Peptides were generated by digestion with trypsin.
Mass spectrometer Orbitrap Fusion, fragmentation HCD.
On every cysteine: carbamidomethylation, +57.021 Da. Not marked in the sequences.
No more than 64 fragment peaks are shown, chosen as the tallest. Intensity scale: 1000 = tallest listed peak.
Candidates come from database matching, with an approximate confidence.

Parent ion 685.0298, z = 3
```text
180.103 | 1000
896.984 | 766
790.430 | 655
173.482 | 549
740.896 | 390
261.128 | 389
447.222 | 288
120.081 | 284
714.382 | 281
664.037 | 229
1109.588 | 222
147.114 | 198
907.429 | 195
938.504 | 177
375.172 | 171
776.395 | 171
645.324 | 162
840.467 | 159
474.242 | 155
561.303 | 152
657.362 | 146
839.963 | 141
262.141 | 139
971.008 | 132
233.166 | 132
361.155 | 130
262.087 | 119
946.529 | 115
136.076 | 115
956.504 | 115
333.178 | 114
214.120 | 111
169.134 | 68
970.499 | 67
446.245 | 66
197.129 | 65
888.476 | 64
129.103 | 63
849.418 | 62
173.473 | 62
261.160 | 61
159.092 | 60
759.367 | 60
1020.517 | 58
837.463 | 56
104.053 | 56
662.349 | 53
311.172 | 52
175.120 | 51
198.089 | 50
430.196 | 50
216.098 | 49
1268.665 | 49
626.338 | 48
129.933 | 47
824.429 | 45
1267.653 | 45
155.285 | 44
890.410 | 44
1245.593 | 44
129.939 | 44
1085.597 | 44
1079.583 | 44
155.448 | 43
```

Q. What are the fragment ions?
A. y1 +K 147.114; y2 +D 262.141; y3 +A 333.178; y4 +N 447.222; y6 +PI 657.362; y7 +G 714.382; y9 +EL 956.504; y12 +PVD 1267.653; y14++ +GR 740.896; y15++ +V 790.430; y16++ +V 839.963; y17++ +N 896.984; y18++ +M[Oxidation] 970.499; b2 +IM[Oxidation] 261.128; b3 +N 375.172; b4 +V 474.242; y1-H2O 129.103; y4-NH3 430.196; y9-H2O 938.504; y17-NH3++ 888.476; b2-CH4SO 197.129; b3-CH4SO 311.172; a4 446.245; internal NV 214.120; internal M[Oxidation]N 262.087; internal M[Oxidation]NV 361.155; Imm-M 104.053; y16++ isotope 840.467; y18++ isotope 971.008; y12 isotope 1268.665

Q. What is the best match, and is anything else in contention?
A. IM[Oxidation]NVVGRPVDELGPINADK
Match confidence: very strong

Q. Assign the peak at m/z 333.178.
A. The annotation at m/z 333.178 is y3, which stands for the last 3 residues (ADK), charge 1+.

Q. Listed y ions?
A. y1, y2, y3, y4, y6, y7, y9, y12, y14, y15, y16, y17 and y18.

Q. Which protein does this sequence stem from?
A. ATP synthase subunit beta (atpD, Q72E04), residues 94 to 112.

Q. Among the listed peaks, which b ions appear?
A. b2, b3 and b4.